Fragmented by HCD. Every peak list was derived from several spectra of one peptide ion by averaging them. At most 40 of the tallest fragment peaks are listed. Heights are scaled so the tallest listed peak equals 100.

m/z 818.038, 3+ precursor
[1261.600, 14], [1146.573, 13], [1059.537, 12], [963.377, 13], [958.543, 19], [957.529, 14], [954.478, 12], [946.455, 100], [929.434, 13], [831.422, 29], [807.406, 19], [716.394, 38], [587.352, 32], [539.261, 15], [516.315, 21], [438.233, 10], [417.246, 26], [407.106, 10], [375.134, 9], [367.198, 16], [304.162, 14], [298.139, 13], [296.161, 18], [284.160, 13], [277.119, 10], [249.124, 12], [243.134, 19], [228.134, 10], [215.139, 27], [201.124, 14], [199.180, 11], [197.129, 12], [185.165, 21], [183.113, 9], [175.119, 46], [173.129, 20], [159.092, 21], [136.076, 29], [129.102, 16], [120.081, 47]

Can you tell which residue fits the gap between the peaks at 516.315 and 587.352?
Observed difference: 71.037. Matching residue: alanine (A). Residue mass: 71.037.

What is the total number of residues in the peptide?
The peptide is 21 residues long.

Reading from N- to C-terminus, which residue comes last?
Arginine (R)

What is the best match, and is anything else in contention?
ELAGWM[Oxidation]C[Carbamidomethyl]DVLDSIN[Deamidated]DEAVIER
Probability: 0.99

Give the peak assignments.
y8: 946.455
y1: 175.119
y6: 716.394
y5: 587.352
y7: 831.422
a2: 215.139
y3: 417.246
imm. W: 159.092
y4: 516.315
int. SI-CO: 173.129
b2: 243.134
b3-H2O: 296.161
b5-H2O: 539.261
y2: 304.162
y11: 1261.600
int. SI: 201.124
y10: 1146.573
y9: 1059.537
int. SI-H2O: 183.113
int. C[Carbamidomethyl]DV: 375.134

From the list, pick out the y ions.
y1, y2, y3, y4, y5, y6, y7, y8, y9, y10 and y11.

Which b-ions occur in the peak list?
b2.